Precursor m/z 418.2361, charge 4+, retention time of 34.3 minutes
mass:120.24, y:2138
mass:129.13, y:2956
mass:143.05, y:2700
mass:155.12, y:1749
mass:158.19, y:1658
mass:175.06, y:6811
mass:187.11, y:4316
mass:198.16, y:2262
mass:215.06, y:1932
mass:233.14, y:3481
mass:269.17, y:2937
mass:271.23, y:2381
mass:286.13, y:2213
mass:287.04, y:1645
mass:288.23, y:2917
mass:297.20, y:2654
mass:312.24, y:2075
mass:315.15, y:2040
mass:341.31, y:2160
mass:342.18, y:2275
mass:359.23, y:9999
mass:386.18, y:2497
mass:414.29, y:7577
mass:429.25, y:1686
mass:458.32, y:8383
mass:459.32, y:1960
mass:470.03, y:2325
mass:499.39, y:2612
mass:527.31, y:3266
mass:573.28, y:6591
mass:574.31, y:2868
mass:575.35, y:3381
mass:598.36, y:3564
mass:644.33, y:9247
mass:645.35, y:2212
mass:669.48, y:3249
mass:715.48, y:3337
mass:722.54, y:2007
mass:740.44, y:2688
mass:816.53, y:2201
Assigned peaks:
158.19: b3^2+ or y1-17
175.06: y1
271.23: y2-17
288.23: y2
297.20: b3-18
315.15: b3
341.31: y3-18
342.18: y3-17
359.23: y3
414.29: b4
458.32: y4
459.32: y4 isotope
527.31: b5
573.28: y5
574.31: y5 isotope
598.36: b6
644.33: y6
645.35: y6 isotope
669.48: b7
715.48: y7
740.44: b8
816.53: y8
Potential peptides:
#1 KADVIAAANTAADVALR (99%)
Modifications: none | Calculated mass: 1668.9159 Da | Precursor mass error: -0.4 ppm | Explained intensity: 67% | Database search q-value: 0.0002 | Observed mass: 1668.915 Da

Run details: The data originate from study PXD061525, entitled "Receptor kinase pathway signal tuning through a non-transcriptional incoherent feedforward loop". The analysed material came from Arabidopsis thaliana. Recorded for this sample: treatment: mock; material: seedlings; time: 2 h treatment; extract: anti-GFP immunoprecipitate, MAKR5 gel band 60-100 kDa. The protein sample was treated with trypsin for digestion. Spectra from Orbitrap Fusion. Fragment masses are of low resolution, good to about 0.5 m/z.